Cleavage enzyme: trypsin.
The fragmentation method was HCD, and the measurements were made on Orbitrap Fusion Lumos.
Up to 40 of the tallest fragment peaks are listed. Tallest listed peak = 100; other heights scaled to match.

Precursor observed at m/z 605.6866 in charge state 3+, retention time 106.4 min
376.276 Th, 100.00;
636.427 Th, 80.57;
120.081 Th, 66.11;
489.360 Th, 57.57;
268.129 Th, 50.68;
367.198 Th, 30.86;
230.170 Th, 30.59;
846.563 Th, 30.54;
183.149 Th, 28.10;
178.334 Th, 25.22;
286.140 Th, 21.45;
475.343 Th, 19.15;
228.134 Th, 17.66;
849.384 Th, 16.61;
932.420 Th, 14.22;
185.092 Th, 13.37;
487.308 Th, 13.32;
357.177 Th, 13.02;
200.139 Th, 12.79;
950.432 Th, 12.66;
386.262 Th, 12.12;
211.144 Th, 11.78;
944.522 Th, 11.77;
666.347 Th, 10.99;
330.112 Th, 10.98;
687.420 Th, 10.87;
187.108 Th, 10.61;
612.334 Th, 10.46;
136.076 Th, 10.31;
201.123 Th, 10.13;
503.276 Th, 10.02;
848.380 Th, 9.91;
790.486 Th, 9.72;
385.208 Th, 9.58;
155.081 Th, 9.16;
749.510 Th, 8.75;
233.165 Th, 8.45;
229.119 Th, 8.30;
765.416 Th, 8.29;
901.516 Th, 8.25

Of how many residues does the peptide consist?
The peptide is 14 residues long.

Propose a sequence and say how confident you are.
(ac)-AATVNLELDPIFLK(tmt), 0.99

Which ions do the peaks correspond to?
{"y1": 376.276, "y2": 489.360, "y3": 636.427, "y4": 749.510, "y5": 846.563, "b2": 185.092, "b3": 286.140, "b4": 385.208, "b6": 612.334, "b3-H2O": 268.129, "b4-H2O": 367.198, "int(PI-CO)": 183.149, "int(NL-CO)": 200.139, "int(TV)": 201.123, "int(PI)": 211.144, "int(NL)": 228.134, "int(LD)": 229.119, "int(NLE)": 357.177, "immonium F": 120.081, "intact tag": 230.170}

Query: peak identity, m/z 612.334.
mz=612.334; ion=b6; description=the first 6 residues (AATVNL), charge 1+

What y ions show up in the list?
y1, y2, y3, y4 and y5.